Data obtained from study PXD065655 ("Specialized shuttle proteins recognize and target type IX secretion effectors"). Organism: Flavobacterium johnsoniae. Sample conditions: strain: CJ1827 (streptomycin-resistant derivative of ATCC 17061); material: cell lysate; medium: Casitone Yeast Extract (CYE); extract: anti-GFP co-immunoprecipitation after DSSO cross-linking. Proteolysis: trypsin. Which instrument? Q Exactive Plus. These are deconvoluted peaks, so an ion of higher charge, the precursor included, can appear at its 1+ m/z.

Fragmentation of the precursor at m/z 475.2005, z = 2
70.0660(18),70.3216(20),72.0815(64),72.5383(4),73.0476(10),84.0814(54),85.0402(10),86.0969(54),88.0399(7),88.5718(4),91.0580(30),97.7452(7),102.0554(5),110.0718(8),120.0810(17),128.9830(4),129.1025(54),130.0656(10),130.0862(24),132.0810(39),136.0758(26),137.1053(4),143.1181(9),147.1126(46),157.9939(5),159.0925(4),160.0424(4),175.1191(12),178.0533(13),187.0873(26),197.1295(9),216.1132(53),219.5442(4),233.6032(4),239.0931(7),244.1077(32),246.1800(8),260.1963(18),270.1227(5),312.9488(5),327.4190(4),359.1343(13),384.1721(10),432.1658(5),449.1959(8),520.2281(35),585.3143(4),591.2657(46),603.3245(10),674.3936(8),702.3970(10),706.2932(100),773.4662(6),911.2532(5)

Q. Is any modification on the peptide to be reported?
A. Yes. The peptide carries the following: carbamidomethylation on C6.

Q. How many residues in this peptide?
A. It contains 8 residues.

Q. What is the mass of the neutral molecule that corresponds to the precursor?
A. First m/z − 1.00728, then × 2: 948.386 Da.

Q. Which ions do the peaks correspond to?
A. y6 (706.2932) | a2 (216.1132) | y5 (591.2657) | y4 (520.2281) | b2 (244.1077) | b3 (359.1343) | y1 (175.1191) | y3 (449.1959) | Imm-D (88.0399) | y3-NH3 (432.1658) | Imm-W (159.0925)

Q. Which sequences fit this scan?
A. GWDAAC[Carbamidomethyl]NR
P(correct): 0.99
Alternatives: none found